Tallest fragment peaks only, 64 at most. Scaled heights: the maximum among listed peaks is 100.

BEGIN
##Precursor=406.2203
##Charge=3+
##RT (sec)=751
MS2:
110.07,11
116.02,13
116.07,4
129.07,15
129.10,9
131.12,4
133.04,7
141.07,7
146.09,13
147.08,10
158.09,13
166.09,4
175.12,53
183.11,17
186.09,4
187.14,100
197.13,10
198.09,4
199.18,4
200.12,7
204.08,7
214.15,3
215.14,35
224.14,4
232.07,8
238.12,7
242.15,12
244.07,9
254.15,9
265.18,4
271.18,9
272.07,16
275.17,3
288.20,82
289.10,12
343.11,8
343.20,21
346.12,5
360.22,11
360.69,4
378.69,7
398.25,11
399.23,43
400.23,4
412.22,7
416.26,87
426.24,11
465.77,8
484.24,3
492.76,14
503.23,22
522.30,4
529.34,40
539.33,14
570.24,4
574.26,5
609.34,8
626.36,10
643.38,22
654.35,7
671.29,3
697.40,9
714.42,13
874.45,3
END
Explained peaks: y1 +R at 175.12, y2 +L at 288.20, y3 +Q at 416.26, y4 +I at 529.34, y4(2+) at 265.18, y5 +N at 643.38, y6 +A at 714.42, y7 +C(+57.02) at 874.45, b2 +TL at 215.14, b3 +Q at 343.20, b4 +C(+57.02) at 503.23, b5 +A at 574.26, y1-17 at 158.09, y2-17 at 271.18, y3-18 at 398.25, y3-17 at 399.23, y3-17(2+) at 200.12, y5-17 at 626.36, y6-17 at 697.40, b2-18 at 197.13, b6-17 at 671.29, a2 at 187.14, int(AN) at 186.09, int(C(+57.02)A-28) at 204.08, int(LQ-28) at 214.15, int(C(+57.02)A) at 232.07, int(LQ) at 242.15, int(QC(+57.02)) at 289.10, int(C(+57.02)AN) at 346.12, Imm-C(cam) at 133.04
Proposed sequence: TLQC(+57.02)ANIQLR - confident
PTMs: carbamidomethylation on C4; Calculated mass: 1215.6394 Da; Precursor error: -0.3 ppm; Order not shown by the fragments: T1-L2

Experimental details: Species: Homo sapiens. Digestion of the proteins employed trypsin. MS/MS fragmentation: HCD.